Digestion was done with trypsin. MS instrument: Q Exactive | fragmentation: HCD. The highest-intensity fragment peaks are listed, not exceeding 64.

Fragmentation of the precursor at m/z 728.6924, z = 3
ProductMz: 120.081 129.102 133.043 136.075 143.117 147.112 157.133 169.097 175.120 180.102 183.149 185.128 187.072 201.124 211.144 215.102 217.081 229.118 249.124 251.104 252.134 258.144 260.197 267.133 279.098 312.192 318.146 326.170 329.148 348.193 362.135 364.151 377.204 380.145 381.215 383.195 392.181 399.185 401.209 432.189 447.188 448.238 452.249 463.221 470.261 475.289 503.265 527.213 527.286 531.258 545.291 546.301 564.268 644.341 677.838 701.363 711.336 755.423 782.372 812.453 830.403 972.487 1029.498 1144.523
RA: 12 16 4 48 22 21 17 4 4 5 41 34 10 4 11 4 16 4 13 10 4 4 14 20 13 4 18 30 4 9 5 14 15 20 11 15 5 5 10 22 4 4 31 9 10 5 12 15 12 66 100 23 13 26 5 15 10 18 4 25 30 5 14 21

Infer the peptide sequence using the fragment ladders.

The precursor's neutral mass is 2183.055 Da, given m/z 728.6924 and charge 3+.

Starting from water plus a proton (19.018), the y series reads from the C-terminus:
y1 147.112: +128.094 = K
y3 377.204: +230.092 = a gap that fits E + T, or M + V (order open)
y4 448.238: +71.034 = A
y5 545.291: +97.053 = P
y7 755.423: +210.132 = a gap that fits L/I + P (order open)
y8 812.453: +57.030 = G
y9 972.487: +160.034 = C(+57.02)
y10 1029.498: +57.011 = G
y11 1144.523: +115.025 = D
Delta mass, final y ion to intact peptide (MH+): 1039.54 = an unread stretch

b ladder as read from the N-terminus, with a proton (1.007) as the base:
b2 318.146: +317.139 = a gap that fits M + W (order open)
b3 432.189: +114.043 = N
b4 531.258: +99.069 = V
b5 644.341: +113.083 = L/I
b6 701.363: +57.022 = G
b7 830.403: +129.040 = E

b 830.403 plus y 1144.523 differs from the neutral mass plus two protons by 210.14 = a gap that fits L/I + P (order open)

Together the steps give [317.139]NVLGE[210.14]DGC(+57.02)G[210.132]PA[230.092]K, with each open stretch written as its mass. L stands for leucine or isoleucine, which have the same mass.

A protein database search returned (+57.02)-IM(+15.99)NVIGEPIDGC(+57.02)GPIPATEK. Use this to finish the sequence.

The gap of 317.139 is (+57.02)-IM(+15.99), calculated 317.141.
The gap of 210.14 is PI, calculated 210.137.
The gap of 210.132 is PI, calculated 210.137.
The gap of 230.092 is TE, calculated 230.090.
Total: 2183.060 Da calculated, 2183.055 Da from the precursor.

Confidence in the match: 90%
What each peak is: 129.102: y1-18; 133.043: imm C(cam); 143.117: a1; 147.112: y1; 169.097: internal-PA; 180.102: y3-18^2; 183.149: internal-PI-28; 187.072: internal-GE; 201.124: internal-ID-28; 211.144: internal-PI; 229.118: internal-ID; 258.144: y2-18; 318.146: b2; 326.170: internal-PID; 377.204: y3; 399.185: internal-PATE; 432.189: b3; 448.238: y4; 503.265: a4; 527.286: y5-18; 531.258: b4; 545.291: y5; 644.341: b5; 677.838: y13^2; 701.363: b6; 755.423: y7; 812.453: y8; 830.403: b7; 972.487: y9; 1029.498: y10; 1144.523: y11